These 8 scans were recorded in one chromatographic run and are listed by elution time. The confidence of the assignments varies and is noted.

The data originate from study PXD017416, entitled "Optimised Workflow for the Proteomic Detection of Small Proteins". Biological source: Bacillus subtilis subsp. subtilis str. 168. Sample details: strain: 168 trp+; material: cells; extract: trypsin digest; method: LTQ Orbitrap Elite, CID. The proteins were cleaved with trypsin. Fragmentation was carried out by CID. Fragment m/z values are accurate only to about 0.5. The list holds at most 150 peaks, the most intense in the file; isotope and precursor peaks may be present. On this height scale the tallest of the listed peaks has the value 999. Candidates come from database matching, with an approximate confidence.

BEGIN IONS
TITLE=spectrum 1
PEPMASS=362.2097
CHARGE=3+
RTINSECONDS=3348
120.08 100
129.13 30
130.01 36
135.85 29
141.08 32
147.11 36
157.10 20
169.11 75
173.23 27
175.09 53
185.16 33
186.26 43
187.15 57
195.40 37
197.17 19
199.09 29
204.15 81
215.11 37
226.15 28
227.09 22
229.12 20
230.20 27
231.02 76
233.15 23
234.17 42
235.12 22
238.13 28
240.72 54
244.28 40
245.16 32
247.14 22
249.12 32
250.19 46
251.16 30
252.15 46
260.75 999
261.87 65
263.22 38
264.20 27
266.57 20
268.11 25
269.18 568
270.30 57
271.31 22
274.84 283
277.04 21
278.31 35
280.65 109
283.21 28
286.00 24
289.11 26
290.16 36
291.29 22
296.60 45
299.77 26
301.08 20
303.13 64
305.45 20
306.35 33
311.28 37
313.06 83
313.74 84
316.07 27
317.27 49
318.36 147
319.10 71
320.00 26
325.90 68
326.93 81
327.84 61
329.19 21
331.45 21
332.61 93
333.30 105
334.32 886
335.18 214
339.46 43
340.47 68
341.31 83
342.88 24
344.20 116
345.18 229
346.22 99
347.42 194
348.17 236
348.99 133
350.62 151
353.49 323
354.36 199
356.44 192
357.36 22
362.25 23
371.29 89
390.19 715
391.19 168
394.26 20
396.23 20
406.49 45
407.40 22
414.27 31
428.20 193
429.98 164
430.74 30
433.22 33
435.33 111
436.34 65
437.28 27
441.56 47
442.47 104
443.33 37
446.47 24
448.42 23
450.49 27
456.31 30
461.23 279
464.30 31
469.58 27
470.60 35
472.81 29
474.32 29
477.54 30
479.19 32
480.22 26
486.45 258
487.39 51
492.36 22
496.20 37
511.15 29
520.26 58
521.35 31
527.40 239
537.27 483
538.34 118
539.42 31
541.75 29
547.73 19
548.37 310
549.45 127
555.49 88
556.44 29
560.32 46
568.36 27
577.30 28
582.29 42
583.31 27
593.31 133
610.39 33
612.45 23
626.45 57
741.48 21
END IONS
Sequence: LLHAIFGE[Carbamidomethyl]K
Estimated probability: 0.60
Next best: LLHAIFGEK[Carbamidomethyl] 0.15
Localization is not certain.
Fragment matches for the first candidate: 147.11 y1 +K, 333.30 y2 +E[Carbamidomethyl], 390.19 y3 +G, 537.27 y4 +F, 269.18 y4(2+), 429.98 y7(2+) +HAI, 486.45 y8(2+) +L, 435.33 b4, 548.37 b5 +I, 274.84 b5(2+), 348.17 b6(2+) +F, 356.44 prec-H2O(3+), 120.08 imm. F, 391.19 y3+i, 538.34 y4+i, 549.45 b5+i

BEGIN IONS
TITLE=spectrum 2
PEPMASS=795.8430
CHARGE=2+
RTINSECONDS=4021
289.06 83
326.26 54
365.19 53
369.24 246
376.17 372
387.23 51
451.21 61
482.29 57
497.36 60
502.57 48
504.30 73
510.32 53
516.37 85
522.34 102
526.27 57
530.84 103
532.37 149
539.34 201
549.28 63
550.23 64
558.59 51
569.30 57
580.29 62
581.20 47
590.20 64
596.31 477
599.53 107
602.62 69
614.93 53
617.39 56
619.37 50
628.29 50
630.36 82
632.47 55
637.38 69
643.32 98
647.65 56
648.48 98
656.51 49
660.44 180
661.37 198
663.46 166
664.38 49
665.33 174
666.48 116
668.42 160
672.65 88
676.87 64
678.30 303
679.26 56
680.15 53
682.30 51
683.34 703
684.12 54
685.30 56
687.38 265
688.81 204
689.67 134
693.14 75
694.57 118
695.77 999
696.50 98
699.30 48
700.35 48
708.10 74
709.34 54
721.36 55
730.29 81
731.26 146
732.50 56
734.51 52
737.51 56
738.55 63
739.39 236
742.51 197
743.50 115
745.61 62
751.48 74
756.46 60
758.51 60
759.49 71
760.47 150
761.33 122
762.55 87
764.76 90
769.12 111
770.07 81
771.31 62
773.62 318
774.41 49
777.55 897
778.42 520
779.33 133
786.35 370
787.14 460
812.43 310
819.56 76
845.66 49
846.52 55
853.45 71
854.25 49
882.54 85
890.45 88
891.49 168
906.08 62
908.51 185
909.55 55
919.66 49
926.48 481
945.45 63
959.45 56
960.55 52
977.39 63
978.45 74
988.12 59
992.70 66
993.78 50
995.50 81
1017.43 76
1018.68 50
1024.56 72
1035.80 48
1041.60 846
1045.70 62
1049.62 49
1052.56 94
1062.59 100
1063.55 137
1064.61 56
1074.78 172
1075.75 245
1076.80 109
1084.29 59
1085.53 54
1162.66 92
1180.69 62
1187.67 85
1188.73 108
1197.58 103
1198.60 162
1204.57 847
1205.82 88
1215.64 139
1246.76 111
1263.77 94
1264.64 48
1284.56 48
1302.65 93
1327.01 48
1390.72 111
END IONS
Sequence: ISWYDNESGYSNR
Estimated probability: 0.99
Protein match: Glyceraldehyde-3-phosphate dehydrogenase 1 (gapA, P09124) | Protein positions: 310-322 | Order not shown by the fragments: N12-R13
Fragment matches: 376.17 y3 +SNR, 539.34 y4 +Y, 596.31 y5 +G, 683.34 y6 +S, 812.43 y7 +E, 926.48 y8 +N, 1041.60 y9 +D, 1204.57 y10 +Y, 1390.72 y11 +W, 695.77 y11(2+), 739.39 y12(2+) +S, 387.23 b3 +ISW, 665.33 b5 +YD, 908.51 b7 +NE, 995.50 b8 +S, 1052.56 b9 +G, 1215.64 b10 +Y, 1302.65 b11 +S, 369.24 b3-H2O, 532.37 b4-H2O, 890.45 b7-H2O, 891.49 b7-NH3, 977.39 b8-H2O, 978.45 b8-NH3, 1197.58 b10-H2O, 1198.60 b10-NH3, 1284.56 b11-H2O, 637.38 a5, 522.34 a4 or y4-NH3, 787.14 prec-H2O(2+), 909.55 b7+i

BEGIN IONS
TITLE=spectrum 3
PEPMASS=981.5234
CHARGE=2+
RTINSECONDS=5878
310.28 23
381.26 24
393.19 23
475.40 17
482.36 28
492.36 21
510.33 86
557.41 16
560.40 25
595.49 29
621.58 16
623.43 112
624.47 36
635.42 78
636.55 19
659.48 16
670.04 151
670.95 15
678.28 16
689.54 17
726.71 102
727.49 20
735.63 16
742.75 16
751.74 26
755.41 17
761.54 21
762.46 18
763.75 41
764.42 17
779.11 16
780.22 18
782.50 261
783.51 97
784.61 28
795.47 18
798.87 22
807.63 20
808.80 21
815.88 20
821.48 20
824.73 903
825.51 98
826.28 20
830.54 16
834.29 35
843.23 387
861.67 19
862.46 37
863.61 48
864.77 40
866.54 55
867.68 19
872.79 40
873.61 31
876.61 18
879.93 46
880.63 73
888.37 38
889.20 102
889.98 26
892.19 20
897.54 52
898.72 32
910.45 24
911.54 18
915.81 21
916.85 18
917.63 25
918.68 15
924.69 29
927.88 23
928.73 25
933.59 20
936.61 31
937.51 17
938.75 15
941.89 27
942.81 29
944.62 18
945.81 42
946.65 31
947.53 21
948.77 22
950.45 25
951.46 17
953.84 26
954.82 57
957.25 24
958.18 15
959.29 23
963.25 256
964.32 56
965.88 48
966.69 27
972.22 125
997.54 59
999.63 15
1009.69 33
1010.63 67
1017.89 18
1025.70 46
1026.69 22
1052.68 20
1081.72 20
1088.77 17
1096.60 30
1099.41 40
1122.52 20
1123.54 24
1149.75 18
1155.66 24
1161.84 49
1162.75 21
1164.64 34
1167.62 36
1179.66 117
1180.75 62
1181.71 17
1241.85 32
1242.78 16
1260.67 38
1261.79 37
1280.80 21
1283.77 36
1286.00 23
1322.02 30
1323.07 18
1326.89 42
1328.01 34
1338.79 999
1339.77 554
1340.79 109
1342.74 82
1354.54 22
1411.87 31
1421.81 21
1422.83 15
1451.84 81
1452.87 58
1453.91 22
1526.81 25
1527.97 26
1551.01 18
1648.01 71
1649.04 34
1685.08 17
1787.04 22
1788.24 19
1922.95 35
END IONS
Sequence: ALEPVIPSEKDFPYTVR via the M+1 peak
Estimated probability: 0.99
Protein match: Polyribonucleotide nucleotidyltransferase (pnp, P50849) | Protein positions: 411-427 | Order not shown by the fragments: A1-L2, P4-V5, P7-S8, P13-V16
Fragment matches: 635.42 y5, 782.50 y6 +F, 897.54 y7 +D, 1025.70 y8 +K, 1338.79 y11 +PSE, 670.04 y11(2+), 1451.84 y12 +I, 726.71 y12(2+), 1648.01 y14 +PV, 824.73 y14(2+), 889.20 y15(2+) +E, 510.33 b5, 623.43 b6 +I, 807.63 b8 +PS, 936.61 b9 +E, 1179.66 b11 +KD, 1326.89 b12 +F, 1787.04 b16, 393.19 b4-H2O, 492.36 b5-H2O, 482.36 a5, 595.49 a6, 972.22 prec-H2O(2+), 624.47 b6+i, 636.55 y5+i, 783.51 y6+i, 898.72 y7+i, 937.51 b9+i, 1026.69 y8+i, 1180.75 b11+i, 1328.01 b12+i, 1339.77 y11+i, 1452.87 y12+i, 1649.04 y14+i, 1788.24 b16+i

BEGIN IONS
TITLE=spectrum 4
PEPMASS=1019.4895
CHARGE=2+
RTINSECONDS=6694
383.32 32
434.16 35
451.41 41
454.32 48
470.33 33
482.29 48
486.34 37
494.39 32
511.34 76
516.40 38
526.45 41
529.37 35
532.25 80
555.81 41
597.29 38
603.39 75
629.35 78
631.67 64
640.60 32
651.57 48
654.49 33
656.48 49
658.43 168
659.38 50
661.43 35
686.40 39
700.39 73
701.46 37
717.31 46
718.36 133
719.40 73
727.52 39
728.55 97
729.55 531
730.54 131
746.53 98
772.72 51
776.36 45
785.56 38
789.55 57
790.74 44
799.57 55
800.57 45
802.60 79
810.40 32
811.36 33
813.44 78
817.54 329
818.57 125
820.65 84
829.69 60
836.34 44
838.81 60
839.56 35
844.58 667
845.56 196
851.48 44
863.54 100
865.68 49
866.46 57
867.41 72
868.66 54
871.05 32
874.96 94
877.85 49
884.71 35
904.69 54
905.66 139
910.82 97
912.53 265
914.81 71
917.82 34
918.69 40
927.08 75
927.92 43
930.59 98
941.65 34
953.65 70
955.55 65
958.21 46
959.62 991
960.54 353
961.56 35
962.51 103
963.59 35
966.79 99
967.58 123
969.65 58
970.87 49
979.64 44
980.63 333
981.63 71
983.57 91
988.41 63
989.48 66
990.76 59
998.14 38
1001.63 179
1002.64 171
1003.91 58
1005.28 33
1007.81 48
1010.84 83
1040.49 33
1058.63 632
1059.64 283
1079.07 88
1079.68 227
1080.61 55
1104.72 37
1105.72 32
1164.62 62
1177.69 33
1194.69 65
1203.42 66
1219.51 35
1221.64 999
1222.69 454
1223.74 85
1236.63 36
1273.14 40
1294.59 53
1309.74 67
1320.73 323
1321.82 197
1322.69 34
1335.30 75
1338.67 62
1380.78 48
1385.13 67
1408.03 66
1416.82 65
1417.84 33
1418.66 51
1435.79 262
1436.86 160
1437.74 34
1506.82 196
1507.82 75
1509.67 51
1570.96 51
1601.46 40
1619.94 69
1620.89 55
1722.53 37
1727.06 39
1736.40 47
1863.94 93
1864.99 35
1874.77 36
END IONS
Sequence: AFAELADVYVN[Deamidated]DAFGAAHR
Estimated probability: 0.98
Protein match: Phosphoglycerate kinase (pgk, P40924) | Protein positions: 133-151 | Order not shown by the fragments: A1-F2
Fragment matches: 383.32 y3 +AHR, 454.32 y4 +A, 511.34 y5 +G, 658.43 y6 +F, 729.55 y7 +A, 844.58 y8 +D, 959.62 y9 +N[Deamidated], 1058.63 y10 +V, 1221.64 y11 +Y, 1320.73 y12 +V, 1435.79 y13 +D, 1506.82 y14 +A, 1619.94 y15 +L, 874.96 y16(2+) +E, 910.82 y17(2+) +A, 603.39 b6, 718.36 b7 +D, 817.54 b8 +V, 980.63 b9 +Y, 1079.68 b10 +V, 1194.69 b11 +N[Deamidated], 1309.74 b12 +D, 1380.78 b13 +A, 1727.06 b17, 1863.94 b18 +H, 494.39 y5-NH3, 700.39 b7-H2O, 799.57 b8-H2O, 962.51 b9-H2O, 1177.69 b11-NH3, 789.55 a8, 1010.84 prec-H2O(2+), 659.38 y6+i, 719.40 b7+i, 730.54 y7+i, 818.57 b8+i, 845.56 y8+i, 960.54 y9+i, 963.59 b9-H2O+i, 981.63 b9+i, 1059.64 y10+i, 1080.61 b10+i, 1222.69 y11+i, 1321.82 y12+i, 1436.86 y13+i, 1507.82 y14+i, 1620.89 y15+i, 1864.99 b18+i

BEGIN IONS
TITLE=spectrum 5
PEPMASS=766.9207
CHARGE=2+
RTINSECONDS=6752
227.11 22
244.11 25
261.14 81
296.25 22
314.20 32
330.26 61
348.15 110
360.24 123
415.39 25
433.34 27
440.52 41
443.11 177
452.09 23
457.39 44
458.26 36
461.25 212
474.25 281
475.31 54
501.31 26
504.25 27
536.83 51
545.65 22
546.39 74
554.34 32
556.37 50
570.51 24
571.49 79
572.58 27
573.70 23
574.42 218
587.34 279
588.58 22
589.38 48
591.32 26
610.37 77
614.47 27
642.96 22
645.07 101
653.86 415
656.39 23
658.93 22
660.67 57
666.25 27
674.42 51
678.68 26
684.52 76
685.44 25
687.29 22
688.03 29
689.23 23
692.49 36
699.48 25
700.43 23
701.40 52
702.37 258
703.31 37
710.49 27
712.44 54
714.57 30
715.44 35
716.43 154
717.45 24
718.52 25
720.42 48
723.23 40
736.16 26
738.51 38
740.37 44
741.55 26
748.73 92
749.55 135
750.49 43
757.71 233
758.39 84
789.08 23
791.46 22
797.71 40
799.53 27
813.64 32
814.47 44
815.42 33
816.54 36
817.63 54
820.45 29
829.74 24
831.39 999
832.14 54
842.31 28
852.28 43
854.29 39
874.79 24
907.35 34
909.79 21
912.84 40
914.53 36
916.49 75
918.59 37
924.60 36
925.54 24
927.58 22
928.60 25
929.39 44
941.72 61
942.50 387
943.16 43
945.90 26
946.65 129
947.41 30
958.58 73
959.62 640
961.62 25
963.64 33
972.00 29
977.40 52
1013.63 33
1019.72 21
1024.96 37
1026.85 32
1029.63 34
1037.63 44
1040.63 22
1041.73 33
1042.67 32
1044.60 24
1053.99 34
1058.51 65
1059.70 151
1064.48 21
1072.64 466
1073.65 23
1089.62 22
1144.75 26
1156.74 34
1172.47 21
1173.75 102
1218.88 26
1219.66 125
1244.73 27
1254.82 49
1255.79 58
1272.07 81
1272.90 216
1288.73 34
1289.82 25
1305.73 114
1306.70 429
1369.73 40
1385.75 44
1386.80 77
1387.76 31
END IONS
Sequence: LISFLQN[Deamidated]ELNVNK
Estimated probability: 0.99
Protein match: Isocitrate dehydrogenase [NADP] (icd, P39126) | Protein positions: 166-178 | Order not shown by the fragments: none
Fragment matches: 261.14 y2 +NK, 360.24 y3 +V, 474.25 y4 +N, 587.34 y5 +L, 716.43 y6 +E, 831.39 y7 +N[Deamidated], 959.62 y8 +Q, 1072.64 y9 +L, 1219.66 y10 +F, 1306.70 y11 +S, 653.86 y11(2+), 227.11 b2 +LI, 314.20 b3 +S, 461.25 b4 +F, 574.42 b5 +L, 702.37 b6 +Q, 817.63 b7 +N[Deamidated], 946.65 b8 +E, 1059.70 b9 +L, 1173.75 b10 +N, 1272.90 b11 +V, 1386.80 b12 +N, 942.50 y8-NH3, 1288.73 y11-H2O, 645.07 y11-H2O(2+), 296.25 b3-H2O, 443.11 b4-H2O, 556.37 b5-H2O, 684.52 b6-H2O, 799.53 b7-H2O, 928.60 b8-H2O, 1369.73 b12-NH3, 433.34 a4, 546.39 a5, 757.71 prec-H2O(2+), 475.31 y4+i, 703.31 b6+i, 717.45 y6+i, 1073.65 y9+i, 1289.82 y11-H2O+i, 1387.76 b12+i

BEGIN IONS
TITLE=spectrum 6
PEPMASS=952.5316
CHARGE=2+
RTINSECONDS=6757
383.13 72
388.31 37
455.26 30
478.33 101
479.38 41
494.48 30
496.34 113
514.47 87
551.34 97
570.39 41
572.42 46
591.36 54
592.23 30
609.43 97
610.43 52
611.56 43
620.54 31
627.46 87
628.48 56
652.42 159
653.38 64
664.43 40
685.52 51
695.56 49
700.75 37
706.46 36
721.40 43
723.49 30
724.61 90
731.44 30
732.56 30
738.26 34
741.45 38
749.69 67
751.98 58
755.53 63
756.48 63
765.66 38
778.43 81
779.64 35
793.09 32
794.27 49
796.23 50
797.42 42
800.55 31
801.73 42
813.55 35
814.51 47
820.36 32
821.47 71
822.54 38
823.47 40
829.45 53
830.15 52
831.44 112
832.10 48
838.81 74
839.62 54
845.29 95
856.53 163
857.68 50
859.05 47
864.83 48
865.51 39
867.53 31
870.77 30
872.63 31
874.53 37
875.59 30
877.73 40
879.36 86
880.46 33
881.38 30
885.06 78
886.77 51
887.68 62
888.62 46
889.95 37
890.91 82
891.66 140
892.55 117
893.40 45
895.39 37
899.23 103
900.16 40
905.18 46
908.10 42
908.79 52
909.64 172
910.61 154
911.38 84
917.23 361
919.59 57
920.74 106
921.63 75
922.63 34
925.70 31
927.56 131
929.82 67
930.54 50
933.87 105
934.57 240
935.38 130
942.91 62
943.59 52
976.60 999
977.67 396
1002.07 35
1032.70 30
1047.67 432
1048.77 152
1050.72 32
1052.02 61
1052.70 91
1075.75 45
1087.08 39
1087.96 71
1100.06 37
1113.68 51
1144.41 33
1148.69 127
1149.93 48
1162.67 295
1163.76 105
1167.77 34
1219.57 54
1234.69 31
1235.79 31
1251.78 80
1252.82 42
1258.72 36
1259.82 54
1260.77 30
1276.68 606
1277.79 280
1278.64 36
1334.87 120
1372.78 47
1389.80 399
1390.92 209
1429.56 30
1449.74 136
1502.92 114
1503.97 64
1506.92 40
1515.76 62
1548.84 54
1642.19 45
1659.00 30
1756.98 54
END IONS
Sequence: TLSVILNDAPNITYAAVK via the M+1 peak
Estimated probability: 0.99
Protein match: Uncharacterized membrane protein YobI (yobI, O34784) | Protein positions: 818-835 | Order not shown by the fragments: T1-L2, S3-V4, P10-I12, A15-V17
Fragment matches: 388.31 y4, 551.34 y5 +Y, 652.42 y6 +T, 976.60 y9 +PNI, 1047.67 y10 +A, 1162.67 y11 +D, 1276.68 y12 +N, 1389.80 y13 +L, 1502.92 y14 +I, 845.29 y16(2+) +SV, 514.47 b5, 627.46 b6 +L, 741.45 b7 +N, 856.53 b8 +D, 927.56 b9 +A, 1251.78 b12 +PNI, 1515.76 b14 +TY, 1756.98 b17 +AAV, 1258.72 y12-H2O, 1372.78 y13-NH3, 496.34 b5-H2O, 609.43 b6-H2O, 723.49 b7-H2O, 724.61 b7-NH3, 909.64 b9-H2O, 1234.69 b12-NH3, 1334.87 b13-H2O, 653.38 y6+i, 857.68 b8+i, 977.67 y9+i, 1048.77 y10+i, 1163.76 y11+i, 1252.82 b12+i, 1277.79 y12+i, 1390.92 y13+i, 1503.97 y14+i

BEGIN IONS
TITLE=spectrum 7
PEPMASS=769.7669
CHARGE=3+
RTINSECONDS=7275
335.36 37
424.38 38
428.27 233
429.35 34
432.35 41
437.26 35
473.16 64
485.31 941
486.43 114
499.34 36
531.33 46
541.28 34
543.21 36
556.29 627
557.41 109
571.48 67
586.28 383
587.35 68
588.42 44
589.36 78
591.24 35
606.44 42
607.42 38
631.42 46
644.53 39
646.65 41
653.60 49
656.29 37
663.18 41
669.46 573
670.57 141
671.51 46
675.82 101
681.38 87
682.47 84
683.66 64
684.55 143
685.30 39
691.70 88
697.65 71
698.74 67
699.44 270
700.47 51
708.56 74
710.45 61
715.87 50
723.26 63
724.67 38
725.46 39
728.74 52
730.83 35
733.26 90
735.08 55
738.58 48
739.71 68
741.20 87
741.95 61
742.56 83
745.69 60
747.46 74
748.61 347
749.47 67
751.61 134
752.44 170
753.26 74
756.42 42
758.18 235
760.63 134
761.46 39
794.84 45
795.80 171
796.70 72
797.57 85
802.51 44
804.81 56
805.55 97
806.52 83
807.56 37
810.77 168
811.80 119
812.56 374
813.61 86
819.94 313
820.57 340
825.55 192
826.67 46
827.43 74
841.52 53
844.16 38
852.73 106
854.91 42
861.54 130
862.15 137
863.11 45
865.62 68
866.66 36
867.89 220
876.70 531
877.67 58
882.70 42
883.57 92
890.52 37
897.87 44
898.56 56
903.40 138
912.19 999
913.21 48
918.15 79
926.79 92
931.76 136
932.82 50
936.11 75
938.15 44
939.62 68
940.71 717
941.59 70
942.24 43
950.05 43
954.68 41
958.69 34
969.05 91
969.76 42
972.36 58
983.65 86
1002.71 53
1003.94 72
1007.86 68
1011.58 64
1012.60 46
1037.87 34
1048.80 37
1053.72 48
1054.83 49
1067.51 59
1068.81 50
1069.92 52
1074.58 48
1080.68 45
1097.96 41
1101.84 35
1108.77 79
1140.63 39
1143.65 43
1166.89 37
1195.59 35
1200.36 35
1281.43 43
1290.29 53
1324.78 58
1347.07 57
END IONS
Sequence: [Delta:H(2)C(2)]-FGAGNILLKPASEGTGVIAGGPVR
Estimated probability: 0.80
Fragment matches: 428.27 y4, 485.31 y5 +G, 556.29 y6 +A, 669.46 y7 +I, 825.55 y9 +GV, 983.65 y11 +GT, 684.55 y15(2+), 748.61 y16(2+) +K, 861.54 y18(2+) +LL, 586.28 b6, 699.44 b7 +L, 812.56 b8 +L, 1108.77 b11 +KPA, 1324.78 b13 +SE, 691.70 b14(2+) +G, 819.94 b17(2+) +TGV, 876.70 b18(2+) +I, 912.19 b19(2+) +A, 940.71 b20(2+) +G, 969.05 b21(2+) +G, 852.73 y18-H2O(2+), 681.38 b7-H2O, 931.76 b20-H2O(2+), 429.35 y4+i, 486.43 y5+i, 557.41 y6+i, 587.35 b6+i, 670.57 y7+i, 700.47 b7+i, 813.61 b8+i, 826.67 y9+i

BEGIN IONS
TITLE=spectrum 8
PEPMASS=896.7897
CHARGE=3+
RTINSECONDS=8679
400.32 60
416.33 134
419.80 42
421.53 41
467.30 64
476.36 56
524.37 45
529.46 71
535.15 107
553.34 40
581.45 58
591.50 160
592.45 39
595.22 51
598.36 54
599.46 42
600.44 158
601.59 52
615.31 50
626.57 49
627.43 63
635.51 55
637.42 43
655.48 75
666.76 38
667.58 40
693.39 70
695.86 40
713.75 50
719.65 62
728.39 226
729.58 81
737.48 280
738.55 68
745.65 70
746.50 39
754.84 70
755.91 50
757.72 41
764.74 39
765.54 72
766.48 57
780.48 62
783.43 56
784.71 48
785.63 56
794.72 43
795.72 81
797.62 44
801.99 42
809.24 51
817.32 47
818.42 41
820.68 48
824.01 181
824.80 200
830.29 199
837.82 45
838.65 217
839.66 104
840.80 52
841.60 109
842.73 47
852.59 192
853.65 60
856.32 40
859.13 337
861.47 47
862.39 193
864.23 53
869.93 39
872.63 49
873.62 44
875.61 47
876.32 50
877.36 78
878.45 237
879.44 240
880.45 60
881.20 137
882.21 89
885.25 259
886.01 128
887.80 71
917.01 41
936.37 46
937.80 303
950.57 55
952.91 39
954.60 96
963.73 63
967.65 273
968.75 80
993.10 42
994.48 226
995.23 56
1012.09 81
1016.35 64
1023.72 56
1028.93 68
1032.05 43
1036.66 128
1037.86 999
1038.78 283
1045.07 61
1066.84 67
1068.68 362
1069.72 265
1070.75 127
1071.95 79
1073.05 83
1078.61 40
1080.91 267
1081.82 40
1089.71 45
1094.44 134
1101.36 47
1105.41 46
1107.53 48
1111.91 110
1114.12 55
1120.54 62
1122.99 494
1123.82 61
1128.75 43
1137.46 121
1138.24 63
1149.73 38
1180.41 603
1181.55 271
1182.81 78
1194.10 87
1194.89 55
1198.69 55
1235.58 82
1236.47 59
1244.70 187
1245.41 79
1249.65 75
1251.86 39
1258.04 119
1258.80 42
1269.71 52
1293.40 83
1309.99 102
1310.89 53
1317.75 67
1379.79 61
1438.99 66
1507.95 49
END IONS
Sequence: no peptide assigned